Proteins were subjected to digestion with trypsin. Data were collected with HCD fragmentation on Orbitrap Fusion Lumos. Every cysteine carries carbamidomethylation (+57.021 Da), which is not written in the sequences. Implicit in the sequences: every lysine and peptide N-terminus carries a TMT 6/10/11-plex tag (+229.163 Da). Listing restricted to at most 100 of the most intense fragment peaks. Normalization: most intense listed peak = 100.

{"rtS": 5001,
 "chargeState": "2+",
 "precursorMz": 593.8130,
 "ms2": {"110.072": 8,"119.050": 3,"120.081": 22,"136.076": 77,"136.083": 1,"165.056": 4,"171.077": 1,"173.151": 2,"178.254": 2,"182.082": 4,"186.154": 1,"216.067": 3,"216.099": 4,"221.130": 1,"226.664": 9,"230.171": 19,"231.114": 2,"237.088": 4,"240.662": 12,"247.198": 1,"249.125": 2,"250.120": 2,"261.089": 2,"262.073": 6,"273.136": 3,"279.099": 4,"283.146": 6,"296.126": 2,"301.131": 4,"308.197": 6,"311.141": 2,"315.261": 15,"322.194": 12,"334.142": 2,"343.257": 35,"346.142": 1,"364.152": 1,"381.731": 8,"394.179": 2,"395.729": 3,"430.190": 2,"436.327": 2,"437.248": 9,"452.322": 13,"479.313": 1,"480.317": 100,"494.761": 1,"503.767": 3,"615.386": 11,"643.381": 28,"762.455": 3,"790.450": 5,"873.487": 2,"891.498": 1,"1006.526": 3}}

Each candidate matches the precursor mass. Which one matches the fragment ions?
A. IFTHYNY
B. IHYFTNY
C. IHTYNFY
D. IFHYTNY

IHYFTNY, option B.

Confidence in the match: confident
Annotation: 110.072 = immonium H | 120.081 = immonium F | 136.076 = immonium Y | 182.082 = y1+ | 216.099 = int. TN | 221.130 = int. FT-CO | 230.171 = whole tag | 231.114 = int. FT-H2O | 249.125 = int. FT | 273.136 = int. HY-CO | 279.099 = y2-NH3+ | 283.146 = int. YF-CO | 296.126 = y2+ | 301.131 = int. HY | 311.141 = int. YF | 315.261 = a1+ | 343.257 = b1+ | 395.729 = b4++ | 437.248 = b5-H2O++ | 452.322 = a2+ | 480.317 = b2+ | 494.761 = b6-NH3++ | 615.386 = a3+ | 643.381 = b3+ | 762.455 = a4+ | 790.450 = b4+ | 873.487 = b5-H2O+ | 891.498 = b5+